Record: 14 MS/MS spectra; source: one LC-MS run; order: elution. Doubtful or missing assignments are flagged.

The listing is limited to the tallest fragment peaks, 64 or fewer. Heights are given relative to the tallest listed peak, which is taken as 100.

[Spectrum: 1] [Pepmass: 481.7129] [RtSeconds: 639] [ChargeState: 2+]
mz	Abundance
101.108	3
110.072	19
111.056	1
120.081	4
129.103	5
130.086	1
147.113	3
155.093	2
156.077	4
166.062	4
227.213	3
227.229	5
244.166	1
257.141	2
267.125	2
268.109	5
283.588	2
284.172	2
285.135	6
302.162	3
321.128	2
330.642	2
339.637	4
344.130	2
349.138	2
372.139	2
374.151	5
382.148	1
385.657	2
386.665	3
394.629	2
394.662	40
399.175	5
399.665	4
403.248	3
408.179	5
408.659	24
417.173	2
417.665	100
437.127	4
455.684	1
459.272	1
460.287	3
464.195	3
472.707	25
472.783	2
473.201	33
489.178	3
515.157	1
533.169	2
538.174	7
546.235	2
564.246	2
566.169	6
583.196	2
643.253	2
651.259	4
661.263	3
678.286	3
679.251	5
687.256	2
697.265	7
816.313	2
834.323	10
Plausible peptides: {"FHNEIHK + a calcium ion in place of two protons (+37.947 Da) (site open)": "strong, 90%"}
Measured neutral mass: 961.411 Da
What each peak is:
ion	m/z
immonium K	101.108
immonium H	110.072
immonium F	120.081
y1-H2O	129.103
y1-NH3	130.086
y1	147.113
a2	257.141
b2-H2O	267.125
b4++	283.588
y2	284.172
b2	285.135
y5-H2O++	330.642
b3-NH3	382.148
b3	399.175
y6-NH3++	399.665
y6++	408.179
b6++	408.659
precursor-H2O++	472.707
precursor-NH3++	473.201
a4	538.174
y4-H2O	546.235
y4	564.246
b4	566.169
a5	651.259
y5-NH3	661.263
y5	678.286
b5	679.251
b6	816.313

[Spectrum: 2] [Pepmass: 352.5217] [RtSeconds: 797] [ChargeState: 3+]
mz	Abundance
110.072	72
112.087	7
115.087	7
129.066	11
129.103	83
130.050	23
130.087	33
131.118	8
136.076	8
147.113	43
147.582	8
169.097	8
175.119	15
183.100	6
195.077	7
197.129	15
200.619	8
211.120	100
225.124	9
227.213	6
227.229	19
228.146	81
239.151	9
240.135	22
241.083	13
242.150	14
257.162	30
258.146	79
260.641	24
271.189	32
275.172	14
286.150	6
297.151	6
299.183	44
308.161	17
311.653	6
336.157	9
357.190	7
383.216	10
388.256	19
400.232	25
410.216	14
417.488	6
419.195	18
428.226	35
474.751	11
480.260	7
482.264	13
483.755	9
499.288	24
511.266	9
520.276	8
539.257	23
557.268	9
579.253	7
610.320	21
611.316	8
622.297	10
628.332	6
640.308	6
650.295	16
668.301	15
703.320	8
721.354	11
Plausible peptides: {"ARAEEE(-18.01)LQK": "moderate, 65%", "ARAEE(-18.01)ELQK": "very weak, 20%"}
The doubt is over which residue is modified.
Source protein: Protein angel homolog 1 (angel1, A0A8M9Q6S3); Measured neutral mass: 1054.543 Da
What each peak is (first sequence):
ion	m/z
immonium R-NH3	112.087
y1-H2O	129.103
y1-NH3	130.087
y1	147.113
int E(-18.01)L-CO	197.129
b2-NH3	211.120
int E(-18.01)L	225.124
b2	228.146
int EE(-18.01)	241.083
int LQ	242.150
y2-H2O	257.162
y2-NH3	258.146
a3	271.189
y2	275.172
b3	299.183
int RAE	357.190
y3	388.256
a4	400.232
b4-H2O	410.216
b4	428.226
y4-NH3	482.264
y8-H2O++	483.755
y4	499.288
b5-H2O	539.257
b5	557.268
y5-H2O	610.320
y5	628.332
a6	640.308
b6-H2O	650.295
b6	668.301

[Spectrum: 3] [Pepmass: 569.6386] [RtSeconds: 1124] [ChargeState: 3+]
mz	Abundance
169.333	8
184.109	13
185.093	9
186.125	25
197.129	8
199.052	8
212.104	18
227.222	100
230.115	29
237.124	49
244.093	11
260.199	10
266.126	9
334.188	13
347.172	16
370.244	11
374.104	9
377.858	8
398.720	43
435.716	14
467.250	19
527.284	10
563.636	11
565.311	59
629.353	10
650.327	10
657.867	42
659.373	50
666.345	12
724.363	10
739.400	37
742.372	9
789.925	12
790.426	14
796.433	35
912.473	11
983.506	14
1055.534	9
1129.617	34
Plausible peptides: {"GATYGKPVHHGVN(+0.98)QIK": "moderate, 70%", "GATYGKPVHHGVNQ(+0.98)IK": "very weak, 25%"}
The doubt is over which residue is modified.
Source protein: Ribosomal protein L15 (rpl15, Q6DHS3); Measured neutral mass: 1705.894 Da
What each peak is (first sequence):
ion	m/z
int GK	186.125
int PV	197.129
b3-H2O	212.104
b3	230.115
int N(+0.98)Q	244.093
y2	260.199
int PVH	334.188
y3-H2O	370.244
y7++	398.720
y8++	467.250
precursor-H2O+++	563.636
y10++	565.311
y11++	629.353
y12++	657.867
y6	659.373
b14++	724.363
y13++	739.400
y14++	789.925
y14++ iso1	790.426
y7	796.433
y10	1129.617

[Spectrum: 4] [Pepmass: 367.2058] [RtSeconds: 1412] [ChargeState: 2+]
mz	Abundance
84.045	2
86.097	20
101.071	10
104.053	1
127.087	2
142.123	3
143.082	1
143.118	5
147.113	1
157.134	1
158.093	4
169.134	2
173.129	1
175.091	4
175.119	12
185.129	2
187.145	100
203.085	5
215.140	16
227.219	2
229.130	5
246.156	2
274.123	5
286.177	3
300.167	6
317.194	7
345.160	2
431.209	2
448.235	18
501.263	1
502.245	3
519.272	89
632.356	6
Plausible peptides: {"TLAMAAR": "very strong, 99%"}
Chemical formula: C30H56N10O9S; Precursor mass error: +2.5 ppm; Intensity explained: 91%; Source protein: Myosin-9 isoform X1 (myh9b, A0AC58J082); Measured neutral mass: 732.397 Da; Order not shown by the fragments: none
What each peak is:
ion	m/z
immonium L/I	86.097
immonium M	104.053
int AA	143.082
int LA-CO	157.134
y1-NH3	158.093
int AM-CO	175.091
y1	175.119
int LA	185.129
a2	187.145
int AM	203.085
b2	215.140
y2-NH3	229.130
y2	246.156
int AMA	274.123
b3	286.177
y3-NH3	300.167
y3	317.194
int AMAA	345.160
y4-NH3	431.209
y4	448.235
y5-NH3	502.245
y5	519.272
y6	632.356

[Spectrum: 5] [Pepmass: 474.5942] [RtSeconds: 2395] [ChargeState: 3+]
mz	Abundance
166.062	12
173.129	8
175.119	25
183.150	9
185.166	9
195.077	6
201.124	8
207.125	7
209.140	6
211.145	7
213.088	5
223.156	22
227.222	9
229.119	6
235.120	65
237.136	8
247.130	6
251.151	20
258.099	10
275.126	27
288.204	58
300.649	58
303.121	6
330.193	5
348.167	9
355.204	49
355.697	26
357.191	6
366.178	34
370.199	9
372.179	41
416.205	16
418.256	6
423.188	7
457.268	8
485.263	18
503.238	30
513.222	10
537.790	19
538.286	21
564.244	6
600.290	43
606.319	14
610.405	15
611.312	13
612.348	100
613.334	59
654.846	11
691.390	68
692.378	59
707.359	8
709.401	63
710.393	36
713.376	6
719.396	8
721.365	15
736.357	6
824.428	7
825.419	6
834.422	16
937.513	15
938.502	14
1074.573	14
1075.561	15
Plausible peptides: {"IPHHIDPE(-18.01)VNLR": "strong, 85%", "something unlisted": "very weak, 15%"}
Chemical formula: C64H100N20O17; Precursor mass error: +2.3 ppm; Intensity explained: 66%; Source protein: Wilms tumor protein homolog (42sp43, A0A8M1NDU3); Measured neutral mass: 1420.761 Da; Order not shown by the fragments: E8-N10
What each peak is:
ion	m/z
y1	175.119
a2	183.150
int ID-CO	201.124
int PH-CO	207.125
b2	211.145
int DP	213.088
int HI-CO	223.156
int ID	229.119
int PH	235.120
int HH-CO	247.130
int HI	251.151
int HH	275.126
y2	288.204
b3-H2O	330.193
y6++	355.204
b6++	357.191
int HID	366.178
int PHH	372.179
int DPE(-18.01)V	423.188
a4	457.268
b4	485.263
int HHID	503.238
y9++	537.790
int PHHID	600.290
y10++	606.319
y5	612.348
y11++	654.846
y6-H2O	691.390
y6-NH3	692.378
y6	709.401
b6	713.376
y7	824.428
y8	937.513
y9	1074.573

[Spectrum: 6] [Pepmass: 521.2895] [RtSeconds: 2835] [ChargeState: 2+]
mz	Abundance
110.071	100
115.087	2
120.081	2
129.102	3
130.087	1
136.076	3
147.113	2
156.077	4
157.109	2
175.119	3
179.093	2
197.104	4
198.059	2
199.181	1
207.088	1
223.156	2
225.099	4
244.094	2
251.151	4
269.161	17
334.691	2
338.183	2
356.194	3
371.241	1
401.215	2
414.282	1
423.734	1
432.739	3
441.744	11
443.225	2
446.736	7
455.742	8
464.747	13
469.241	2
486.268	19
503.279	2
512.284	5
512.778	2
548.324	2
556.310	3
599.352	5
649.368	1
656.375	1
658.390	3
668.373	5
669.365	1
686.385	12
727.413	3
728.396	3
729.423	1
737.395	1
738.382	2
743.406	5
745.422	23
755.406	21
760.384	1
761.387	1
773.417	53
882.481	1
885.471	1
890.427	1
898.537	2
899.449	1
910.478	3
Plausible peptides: {"RTLDLSSHL": "very strong, 99%"}
Chemical formula: C44H76N14O15; Precursor mass error: +2.9 ppm; Intensity explained: 78%; Source protein: Dolichyl-diphosphooligosaccharide--protein glycosyltransferase subunit 1 (rpn1, Q8AYB9); Measured neutral mass: 1040.564 Da; Peptide ends: one end was not made by the enzyme; Order not shown by the fragments: T2-L3
What each peak is:
ion	m/z
immonium H	110.071
int SH-CO	197.104
int SH-H2O	207.088
int SH	225.099
y2-H2O	251.151
y2	269.161
b6-H2O++	334.691
y3-H2O	338.183
y3	356.194
b3	371.241
y4	443.225
b8-H2O++	446.736
b8++	455.742
b4-NH3	469.241
b4	486.268
precursor-H2O++	512.284
precursor-NH3++	512.778
y5	556.310
b5	599.352
a6	658.390
b6-H2O	668.373
b6-NH3	669.365
b6	686.385
a7	745.422
b7-H2O	755.406
b7	773.417
a8	882.481
y8	885.471
b8	910.478

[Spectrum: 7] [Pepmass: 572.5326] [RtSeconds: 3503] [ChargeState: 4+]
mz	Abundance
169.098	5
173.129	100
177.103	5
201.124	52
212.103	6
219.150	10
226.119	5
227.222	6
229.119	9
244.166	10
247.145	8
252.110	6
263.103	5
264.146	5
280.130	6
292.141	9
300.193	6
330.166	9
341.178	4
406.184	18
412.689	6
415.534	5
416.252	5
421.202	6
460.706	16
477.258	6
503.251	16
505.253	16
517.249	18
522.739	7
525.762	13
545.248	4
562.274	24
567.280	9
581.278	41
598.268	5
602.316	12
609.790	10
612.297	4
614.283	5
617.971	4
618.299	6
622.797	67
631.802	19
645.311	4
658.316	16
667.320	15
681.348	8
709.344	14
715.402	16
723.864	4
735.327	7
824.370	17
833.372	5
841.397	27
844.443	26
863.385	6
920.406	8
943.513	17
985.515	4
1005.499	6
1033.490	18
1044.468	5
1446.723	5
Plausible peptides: {"SIEMHHQGLQTALPGHNVGFN": "very strong, 99%"}
Chemical formula: C99H151N31O30S; Precursor mass error: +2.1 ppm; Intensity explained: 66%; Source protein: Elongation factor 1-alpha (eef1a1l3, Q7ZWA1); Measured neutral mass: 2286.101 Da; Peptide ends: one end was not made by the enzyme; Order not shown by the fragments: S1-I2, M4-H5, P14-N17, V18-G19, F20-N21
What each peak is:
ion	m/z
a2	173.129
b2	201.124
int HN	252.110
y2-NH3	263.103
y2	280.130
int PGH	292.141
b3	330.166
int PGHN	406.184
y8-NH3++	412.689
y8++	421.202
b8++	460.706
int PGHNV	505.253
b9++	517.249
int PGHNVG	562.274
b10++	581.278
b5	598.268
b17+++	617.971
b11-H2O++	622.797
b11++	631.802
b12-H2O++	658.316
b12++	667.320
b13++	723.864
b6	735.327
y8-NH3	824.370
y8	841.397
b7	863.385
b8	920.406
a9	1005.499
b9	1033.490
b13	1446.723

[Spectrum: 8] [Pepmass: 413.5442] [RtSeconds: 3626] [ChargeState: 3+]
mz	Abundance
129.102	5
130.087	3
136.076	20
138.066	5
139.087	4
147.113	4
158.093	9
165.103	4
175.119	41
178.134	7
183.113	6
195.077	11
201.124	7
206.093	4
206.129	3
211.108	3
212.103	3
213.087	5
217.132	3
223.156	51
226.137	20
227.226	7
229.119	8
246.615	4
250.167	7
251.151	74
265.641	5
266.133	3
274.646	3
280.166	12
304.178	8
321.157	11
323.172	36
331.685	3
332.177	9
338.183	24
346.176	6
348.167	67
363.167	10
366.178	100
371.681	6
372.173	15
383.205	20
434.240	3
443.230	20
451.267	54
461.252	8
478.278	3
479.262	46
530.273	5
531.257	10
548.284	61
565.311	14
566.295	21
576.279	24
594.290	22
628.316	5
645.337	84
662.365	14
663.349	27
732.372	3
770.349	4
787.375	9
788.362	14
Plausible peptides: {"HLDLDPN(-17.03)LYR": "very weak, 35%", "HLDIDPN(-17.03)LYR": "very weak, 35%", "something unlisted": "very weak, 30%"}
The sequence fits with Ile and with Leu.
Measured neutral mass: 1237.611 Da
What each peak is (first sequence):
ion	m/z
immonium Y	136.076
y1-NH3	158.093
y1	175.119
int N(-17.03)L-CO	183.113
int PN(-17.03)	195.077
int LD-CO	201.124
int N(-17.03)L	211.108
int DP	213.087
a2	223.156
y3++	226.137
int LD	229.119
b2	251.151
y4-NH3++	266.133
y4++	274.646
y2-NH3	321.157
y5++	323.172
y2	338.183
b6++	346.176
b3-H2O	348.167
b3	366.178
y6-H2O++	371.681
y6-NH3++	372.173
y3-NH3	434.240
y3	451.267
b4-H2O	461.252
b4	479.262
y4-H2O	530.273
y4-NH3	531.257
y4	548.284
a5	566.295
b5-H2O	576.279
b5	594.290
y5-NH3	628.316
y5	645.337
b7-H2O	770.349
b7	788.362

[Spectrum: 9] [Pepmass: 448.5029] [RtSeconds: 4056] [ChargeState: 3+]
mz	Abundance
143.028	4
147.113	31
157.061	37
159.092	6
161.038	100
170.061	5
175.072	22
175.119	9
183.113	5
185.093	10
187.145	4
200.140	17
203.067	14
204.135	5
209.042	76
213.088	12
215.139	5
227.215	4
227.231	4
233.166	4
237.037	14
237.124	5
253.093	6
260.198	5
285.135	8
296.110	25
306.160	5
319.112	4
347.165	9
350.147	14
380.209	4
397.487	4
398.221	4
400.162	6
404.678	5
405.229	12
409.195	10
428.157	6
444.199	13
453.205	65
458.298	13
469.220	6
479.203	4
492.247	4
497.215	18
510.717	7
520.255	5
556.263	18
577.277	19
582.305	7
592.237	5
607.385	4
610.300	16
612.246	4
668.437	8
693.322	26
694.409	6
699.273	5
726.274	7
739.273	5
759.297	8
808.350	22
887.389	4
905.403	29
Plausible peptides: {"SC[+45.9877]SDPDHFLC[+45.9877]K": "strong, 90%"}
Source protein: Uncharacterized protein si:dkey-88l16.3 isoform X1 (si:dkey-88l16.3, A0AC58GLH5); Measured neutral mass: 1342.487 Da
What each peak is:
ion	m/z
y1	147.113
int SD-CO	175.072
int DP-CO	185.093
int SD	203.067
a2	209.042
int DP	213.088
b2	237.037
int DH	253.093
int HF	285.135
y2	296.110
y5++	347.165
int PDH	350.147
int HFL	398.221
int DHF	400.162
y6++	404.678
y3	409.195
y7-H2O++	444.199
y7++	453.205
int PDHF	497.215
y8++	510.717
y4	556.263
int PDHFL	610.300
y5	693.322
int PDHFLC[+45.9877]	759.297
y6	808.350
y7-H2O	887.389
y7	905.403

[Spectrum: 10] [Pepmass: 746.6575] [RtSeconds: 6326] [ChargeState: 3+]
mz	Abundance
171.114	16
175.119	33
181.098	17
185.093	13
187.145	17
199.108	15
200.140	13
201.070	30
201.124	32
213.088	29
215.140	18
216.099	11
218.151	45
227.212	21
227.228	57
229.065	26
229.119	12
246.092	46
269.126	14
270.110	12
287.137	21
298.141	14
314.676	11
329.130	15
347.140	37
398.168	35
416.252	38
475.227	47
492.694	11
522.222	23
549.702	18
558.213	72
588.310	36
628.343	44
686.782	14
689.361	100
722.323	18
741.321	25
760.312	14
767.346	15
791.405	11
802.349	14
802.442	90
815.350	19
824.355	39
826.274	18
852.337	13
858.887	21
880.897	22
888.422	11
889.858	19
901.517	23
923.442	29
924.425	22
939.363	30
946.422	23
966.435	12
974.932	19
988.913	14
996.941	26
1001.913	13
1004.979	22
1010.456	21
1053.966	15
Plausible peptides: {"MNTMLGNSLDLSGVC(+45.99)TTPTAK with a calcium ion in place of two protons (+37.947 Da) (unlocalised)": "weak, 40%", "something unlisted": "weak, 60%"}
Measured neutral mass: 2236.951 Da
What each peak is:
ion	m/z
y2-H2O	200.140
y2-NH3	201.124
y2	218.151
b2-NH3	229.065
b2	246.092
b3-H2O	329.130
b3	347.140
y4	416.252
y7	767.346
y16-H2O++	815.350
y16++	824.355
y17++	880.897
y9	923.442
y18++	946.422
y19++	996.941
y20++	1053.966

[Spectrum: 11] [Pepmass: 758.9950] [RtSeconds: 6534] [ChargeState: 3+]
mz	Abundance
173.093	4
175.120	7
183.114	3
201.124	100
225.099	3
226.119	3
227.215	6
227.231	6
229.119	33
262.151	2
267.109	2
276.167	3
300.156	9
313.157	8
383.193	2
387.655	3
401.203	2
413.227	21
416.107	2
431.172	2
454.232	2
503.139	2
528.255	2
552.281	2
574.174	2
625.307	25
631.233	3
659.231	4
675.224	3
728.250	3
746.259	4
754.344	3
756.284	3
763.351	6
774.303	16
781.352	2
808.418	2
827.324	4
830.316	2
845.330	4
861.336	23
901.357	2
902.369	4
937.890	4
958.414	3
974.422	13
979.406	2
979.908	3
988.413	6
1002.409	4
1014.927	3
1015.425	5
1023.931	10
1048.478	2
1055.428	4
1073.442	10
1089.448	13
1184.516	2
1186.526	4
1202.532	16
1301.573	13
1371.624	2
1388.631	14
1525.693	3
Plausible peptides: {"DIATAC[+45.9877]EHSVLDLSC[+45.9877]PDHTR": "strong, 90%"}
Measured neutral mass: 2273.963 Da
What each peak is:
ion	m/z
int AT	173.093
y1	175.120
a2	201.124
int HS	225.099
b2	229.119
int EH	267.109
y2	276.167
b3	300.156
y5++	313.157
b4-H2O	383.193
y6++	387.655
b4	401.203
y3	413.227
int C[+45.9877]EH	416.107
y7++	431.172
b5-H2O	454.232
int C[+45.9877]EHS	503.139
y4	528.255
y5	625.307
y13-H2O++	754.344
y13++	763.351
y6	774.303
y7	861.336
y15++	902.369
y16++	937.890
y8	974.422
y17-H2O++	979.406
y17-NH3++	979.908
y17++	988.413
y18-H2O++	1014.927
y18-NH3++	1015.425
y18++	1023.931
b10-H2O	1055.428
b10	1073.442
y9	1089.448
y10-H2O	1184.516
b11	1186.526
y10	1202.532
y12	1388.631
y13	1525.693

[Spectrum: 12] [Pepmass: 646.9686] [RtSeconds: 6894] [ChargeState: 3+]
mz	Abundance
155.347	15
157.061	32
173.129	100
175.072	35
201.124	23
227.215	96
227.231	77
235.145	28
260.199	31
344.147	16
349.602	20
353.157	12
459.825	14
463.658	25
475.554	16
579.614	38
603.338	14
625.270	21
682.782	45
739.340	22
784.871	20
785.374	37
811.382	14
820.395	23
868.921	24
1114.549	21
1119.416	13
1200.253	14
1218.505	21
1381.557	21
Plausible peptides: {"SDPASSDVEPSLLDDLLK with a calcium ion in place of two protons (+37.947 Da) (unlocalised)": "weak, 40%", "something unlisted": "weak, 60%"}
Measured neutral mass: 1937.884 Da
What each peak is:
ion	m/z
a2	175.072
y2	260.199
y16+++	579.614
y5	603.338
y14++	784.871
y14++ iso1	785.374
y15-H2O++	811.382
y15++	820.395
y16++	868.921

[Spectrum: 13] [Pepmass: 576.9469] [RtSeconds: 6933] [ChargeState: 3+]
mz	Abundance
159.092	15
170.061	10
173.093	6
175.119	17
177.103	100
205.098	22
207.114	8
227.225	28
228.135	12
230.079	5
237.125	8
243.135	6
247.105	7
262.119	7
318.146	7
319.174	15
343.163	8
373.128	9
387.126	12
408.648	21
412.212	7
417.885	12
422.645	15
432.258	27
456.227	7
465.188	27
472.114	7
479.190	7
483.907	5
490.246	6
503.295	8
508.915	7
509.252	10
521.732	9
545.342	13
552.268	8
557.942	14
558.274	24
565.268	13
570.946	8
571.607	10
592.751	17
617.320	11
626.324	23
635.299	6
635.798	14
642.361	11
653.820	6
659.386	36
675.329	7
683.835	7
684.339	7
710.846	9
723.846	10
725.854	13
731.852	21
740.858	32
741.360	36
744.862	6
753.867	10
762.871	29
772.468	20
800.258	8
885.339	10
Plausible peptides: {"GFGTDEQAIINLLGSR with a calcium ion in place of two protons (+37.947 Da) (unlocalised)": "strong, 90%"}
Source protein: Annexin (anxa11a, B8A4V2); Measured neutral mass: 1727.819 Da
What each peak is:
ion	m/z
y1	175.119
a2	177.103
b2	205.098
int IN	228.135
b3	262.119
y3	319.174
y4	432.258
y14+++	508.915
y14+++ iso1	509.252
y5	545.342
y15+++	557.942
y15+++ iso1	558.274
precursor-H2O+++	570.946
y11-H2O++	617.320
y11++	626.324
y6-NH3	642.361
y6	659.386
y12-NH3++	675.329
y12++	683.835
y12++ iso1	684.339
y13-NH3++	725.854
y14-H2O++	753.867
y14++	762.871
y7	772.468

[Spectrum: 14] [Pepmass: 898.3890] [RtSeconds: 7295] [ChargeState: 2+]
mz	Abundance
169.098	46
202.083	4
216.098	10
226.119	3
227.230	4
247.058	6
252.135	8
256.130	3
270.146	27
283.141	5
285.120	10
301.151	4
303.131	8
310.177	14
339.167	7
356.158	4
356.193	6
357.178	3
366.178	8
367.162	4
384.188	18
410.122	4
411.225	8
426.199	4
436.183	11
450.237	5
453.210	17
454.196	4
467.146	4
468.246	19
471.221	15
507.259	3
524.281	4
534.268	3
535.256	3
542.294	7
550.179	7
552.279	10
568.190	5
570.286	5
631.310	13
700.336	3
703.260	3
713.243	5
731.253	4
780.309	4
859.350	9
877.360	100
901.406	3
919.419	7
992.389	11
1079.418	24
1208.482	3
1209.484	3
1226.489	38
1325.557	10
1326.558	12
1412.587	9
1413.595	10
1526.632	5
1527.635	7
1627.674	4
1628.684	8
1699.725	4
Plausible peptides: {"PATNSVFSDPC[+45.9877]YGTYK": "strong, 90%"}
Measured neutral mass: 1794.763 Da
What each peak is:
ion	m/z
b2	169.098
int NS	202.083
int TN	216.098
int PC[+45.9877]	247.058
b3-H2O	252.135
b3	270.146
int NSV-H2O	283.141
int TNS-H2O	285.120
int NSV	301.151
int TNS	303.131
y2	310.177
a4	356.193
b4-H2O	366.178
b4-NH3	367.162
b4	384.188
int PC[+45.9877]Y	410.122
y3	411.225
y4-H2O	450.237
b5-H2O	453.210
b5-NH3	454.196
int PC[+45.9877]YG	467.146
y4	468.246
b5	471.221
a6	542.294
b6-H2O	552.279
int PC[+45.9877]YGT	568.190
b6	570.286
y5	631.310
b7-NH3	700.336
int PC[+45.9877]YGTY	731.253
y6	780.309
y7-H2O	859.350
y7	877.360
b9-H2O	901.406
b9	919.419
y8	992.389
y9	1079.418
y10-H2O	1208.482
y10-H2O iso1	1209.484
y10	1226.489
y11	1325.557
y11 iso1	1326.558
y12	1412.587
y12 iso1	1413.595
y13	1526.632
y13 iso1	1527.635
y14	1627.674
y14 iso1	1628.684

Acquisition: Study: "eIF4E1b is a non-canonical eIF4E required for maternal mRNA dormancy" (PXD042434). The biological source of the sample is Danio rerio. Proteolysis: trypsin. How were the ions fragmented? By HCD.